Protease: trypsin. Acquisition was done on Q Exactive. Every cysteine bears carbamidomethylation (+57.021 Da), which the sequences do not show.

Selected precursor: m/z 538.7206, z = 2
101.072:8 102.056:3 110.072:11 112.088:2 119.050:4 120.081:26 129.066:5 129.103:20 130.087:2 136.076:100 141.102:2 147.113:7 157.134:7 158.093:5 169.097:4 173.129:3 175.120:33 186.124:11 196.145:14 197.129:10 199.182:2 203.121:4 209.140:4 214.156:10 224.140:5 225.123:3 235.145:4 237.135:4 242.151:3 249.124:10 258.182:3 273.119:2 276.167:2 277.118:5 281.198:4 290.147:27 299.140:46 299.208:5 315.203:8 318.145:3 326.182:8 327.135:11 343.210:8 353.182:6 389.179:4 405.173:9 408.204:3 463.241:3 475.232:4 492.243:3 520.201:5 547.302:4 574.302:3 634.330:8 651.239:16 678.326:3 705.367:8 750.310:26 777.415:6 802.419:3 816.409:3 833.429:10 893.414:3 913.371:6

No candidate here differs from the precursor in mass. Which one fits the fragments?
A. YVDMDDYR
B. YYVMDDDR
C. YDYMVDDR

Choose B, YYVMDDDR. The matched b and y ions number 2 for A, 8 for B and 5 for C.

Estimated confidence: very high
Ion assignments: 112.09 is immonium R-NH3, 136.08 is immonium Y, 158.09 is y1-NH3, 175.12 is y1, 273.12 is y2-NH3, 290.15 is y2, 299.14 is a2, 327.14 is b2, 405.17 is y3, 520.20 is y4, 651.24 is y5, 750.31 is y6, 913.37 is y7